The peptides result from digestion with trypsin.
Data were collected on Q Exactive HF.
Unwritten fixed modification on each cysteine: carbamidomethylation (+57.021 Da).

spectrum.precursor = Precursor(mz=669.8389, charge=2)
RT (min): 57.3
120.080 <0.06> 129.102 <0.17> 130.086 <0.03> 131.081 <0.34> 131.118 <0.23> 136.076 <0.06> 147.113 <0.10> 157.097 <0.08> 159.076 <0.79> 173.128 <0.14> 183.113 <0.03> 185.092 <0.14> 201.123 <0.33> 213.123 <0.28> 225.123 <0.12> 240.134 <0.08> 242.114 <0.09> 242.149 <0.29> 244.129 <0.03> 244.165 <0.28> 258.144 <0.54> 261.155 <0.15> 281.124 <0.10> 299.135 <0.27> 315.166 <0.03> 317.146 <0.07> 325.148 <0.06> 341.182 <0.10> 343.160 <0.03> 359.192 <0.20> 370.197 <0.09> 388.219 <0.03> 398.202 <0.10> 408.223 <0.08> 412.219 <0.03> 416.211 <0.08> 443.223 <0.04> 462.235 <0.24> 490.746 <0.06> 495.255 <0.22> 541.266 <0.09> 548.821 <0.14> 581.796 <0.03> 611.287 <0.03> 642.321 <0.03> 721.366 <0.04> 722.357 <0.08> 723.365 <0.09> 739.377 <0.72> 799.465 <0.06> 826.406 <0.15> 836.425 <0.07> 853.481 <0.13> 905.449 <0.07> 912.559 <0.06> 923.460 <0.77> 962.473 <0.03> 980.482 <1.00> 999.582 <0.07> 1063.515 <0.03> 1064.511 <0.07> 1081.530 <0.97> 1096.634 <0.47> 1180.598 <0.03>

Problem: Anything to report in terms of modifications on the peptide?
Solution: None.

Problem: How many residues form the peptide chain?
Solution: Residue count: 13.

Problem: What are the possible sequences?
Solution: {"SAVTGPSPFSFNK": 0.99}

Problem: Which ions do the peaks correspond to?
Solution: y1 (147.113), y2 (261.155), y3 (408.223), y4 (495.255), y5 (642.321), y6 (739.377), y7 (826.406), y8 (923.460), y8²⁺ (462.235), y9 (980.482), y9²⁺ (490.746), y10 (1081.530), y10²⁺ (541.266), y11 (1180.598), b2 (159.076), b3 (258.144), b4 (359.192), b5 (416.211), y1-H2O (129.102), y1-NH3 (130.086), y2-NH3 (244.129), y6-H2O (721.366), y8-H2O (905.449), y9-H2O (962.473), y10-H2O (1063.515), y10-NH3 (1064.511), y11-H2O²⁺ (581.796), b3-H2O (240.134), b4-H2O (341.182), b5-H2O (398.202), a2 (131.081), a5 (388.219), internal PS-CO (157.097), internal VT-CO (173.128), internal VT-H2O (183.113), internal PS (185.092), internal VT (201.123), internal GPS (242.114), internal TGPS (343.160), imm. F (120.080)

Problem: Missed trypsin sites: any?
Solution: Zero missed sites.